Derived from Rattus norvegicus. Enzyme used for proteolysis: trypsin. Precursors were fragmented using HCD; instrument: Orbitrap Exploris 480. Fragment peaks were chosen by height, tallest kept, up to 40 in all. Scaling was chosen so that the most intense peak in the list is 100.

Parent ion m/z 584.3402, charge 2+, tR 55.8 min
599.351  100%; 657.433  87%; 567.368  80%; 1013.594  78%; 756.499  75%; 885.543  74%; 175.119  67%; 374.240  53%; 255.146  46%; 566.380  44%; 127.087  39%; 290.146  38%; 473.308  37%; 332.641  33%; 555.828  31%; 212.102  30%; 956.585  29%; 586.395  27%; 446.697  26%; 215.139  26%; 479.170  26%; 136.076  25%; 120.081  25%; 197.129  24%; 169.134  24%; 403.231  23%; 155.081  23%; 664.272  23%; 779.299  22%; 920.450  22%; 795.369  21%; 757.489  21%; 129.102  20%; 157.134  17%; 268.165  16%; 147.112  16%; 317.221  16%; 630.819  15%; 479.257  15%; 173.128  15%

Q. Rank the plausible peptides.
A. GPGAEVALVGGLK
Estimated confidence: 0.99
Competing matches: none close

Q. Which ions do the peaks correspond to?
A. a2 at 127.087 | y1-18 at 129.102 | y1 at 147.112 | b2 at 155.081 | b3 at 212.102 | y3 at 317.221 | y4 at 374.240 | y5 at 473.308 | y12^2 at 555.828 | y6 at 586.395 | y7 at 657.433 | y8 at 756.499 | y9 at 885.543 | y10 at 956.585 | y11 at 1013.594

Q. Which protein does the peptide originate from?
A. Angel homolog 2 (Angel2, F1LT13), residues 493 to 505.

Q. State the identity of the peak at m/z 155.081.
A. Peak at m/z 155.081, assigned b2: the first 2 residues (GP), charge 1+.